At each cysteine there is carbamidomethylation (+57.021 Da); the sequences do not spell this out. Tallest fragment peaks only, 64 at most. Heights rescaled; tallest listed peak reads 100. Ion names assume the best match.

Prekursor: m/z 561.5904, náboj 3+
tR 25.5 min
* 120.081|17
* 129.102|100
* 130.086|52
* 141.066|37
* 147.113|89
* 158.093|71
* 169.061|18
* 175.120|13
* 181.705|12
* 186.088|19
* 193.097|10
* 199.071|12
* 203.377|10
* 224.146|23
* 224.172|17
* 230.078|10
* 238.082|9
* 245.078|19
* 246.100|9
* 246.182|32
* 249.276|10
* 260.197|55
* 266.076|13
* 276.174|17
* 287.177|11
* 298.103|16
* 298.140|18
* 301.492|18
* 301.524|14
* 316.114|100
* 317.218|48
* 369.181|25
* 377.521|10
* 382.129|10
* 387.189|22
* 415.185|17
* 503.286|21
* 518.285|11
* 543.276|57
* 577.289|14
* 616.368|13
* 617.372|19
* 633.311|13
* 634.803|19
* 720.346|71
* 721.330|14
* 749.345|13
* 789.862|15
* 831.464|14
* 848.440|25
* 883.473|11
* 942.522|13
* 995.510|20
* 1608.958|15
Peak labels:
147.113  y1
260.197  y2
518.285  y4
633.311  y5
720.346  y6
848.440  y7
995.510  y8
577.289  y10²⁺
634.803  y11²⁺
749.345  y13²⁺
186.088  b2
129.102  y1-H2O
130.086  y1-NH3
169.061  b2-NH3
158.093  a2
120.081  immonium F
Peptide: NANDDGTFKSDEELK
Confidence: confident
Alternatives: none in contention
Modifications: none
Elemental formula: C69H107N19O30
Precursor error: +3.7 ppm
Share of listed intensity explained: 45%
Cleavages seen: 10 of 14
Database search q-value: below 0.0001
Protein match: Sulfurtransferase (OGH68_16885, A0ABY6I7M7)
Location: 201-215

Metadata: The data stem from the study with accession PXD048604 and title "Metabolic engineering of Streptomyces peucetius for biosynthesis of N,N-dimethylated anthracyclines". Species: Streptomyces peucetius subsp. caesius. The proteins were cleaved with trypsin. Fragmentation: HCD; instrument: Q Exactive HF.